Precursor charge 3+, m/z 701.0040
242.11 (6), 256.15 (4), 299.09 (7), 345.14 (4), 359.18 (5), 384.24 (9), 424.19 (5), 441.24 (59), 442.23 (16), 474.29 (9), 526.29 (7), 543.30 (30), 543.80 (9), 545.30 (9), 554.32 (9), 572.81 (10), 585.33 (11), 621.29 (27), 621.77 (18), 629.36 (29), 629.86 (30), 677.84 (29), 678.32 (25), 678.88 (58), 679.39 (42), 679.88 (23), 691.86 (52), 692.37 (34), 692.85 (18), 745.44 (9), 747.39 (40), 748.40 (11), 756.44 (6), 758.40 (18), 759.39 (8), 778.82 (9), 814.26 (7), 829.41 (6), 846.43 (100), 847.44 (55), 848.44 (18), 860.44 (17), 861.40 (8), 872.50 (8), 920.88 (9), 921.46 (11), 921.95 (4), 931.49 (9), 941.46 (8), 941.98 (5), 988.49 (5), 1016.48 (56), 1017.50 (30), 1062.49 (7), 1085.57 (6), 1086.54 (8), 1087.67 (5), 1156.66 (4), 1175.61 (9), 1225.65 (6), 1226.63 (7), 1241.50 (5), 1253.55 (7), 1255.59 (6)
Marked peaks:
- 359.18: y3 +IAR
- 474.29: y4 +D
- 545.30: y5 +A
- 747.39: y7 +SD
- 860.44: y8 +L
- 988.49: y9 +Q
- 1085.57: y10 +P
- 543.30: y10 2+
- 920.88: y16 2+
- 1016.48: b8
- 1241.50: b10 +PQ
- 621.29: b10 2+
- 677.84: b11 2+ +L
- 778.82: b13 2+ +SD
- 814.26: b14 2+ +A
- 748.40: y7 M+1
- 861.40: y8 M+1
- 1017.50: b8 M+1
Likeliest peptide: FLDDHPQYPQLSDADIAR
Posterior probability: 0.90
Calculated mass: 2099.9912 Da; Matched intensity: 28%; Bonds covered: 8 of 17; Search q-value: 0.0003; Species: Acidithiobacillus caldus; Residues whose order the peaks leave open: F1-L2, D3-Y8, S12-D13, I16-R18

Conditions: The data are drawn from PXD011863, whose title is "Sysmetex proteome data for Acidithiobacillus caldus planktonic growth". Organism: Acidithiobacillus caldus. Sample conditions: material: planktonic cells. The proteins underwent trypsin digestion. Recorded on LTQ Orbitrap Elite. The fragment scans are low resolution (about ±0.5 m/z).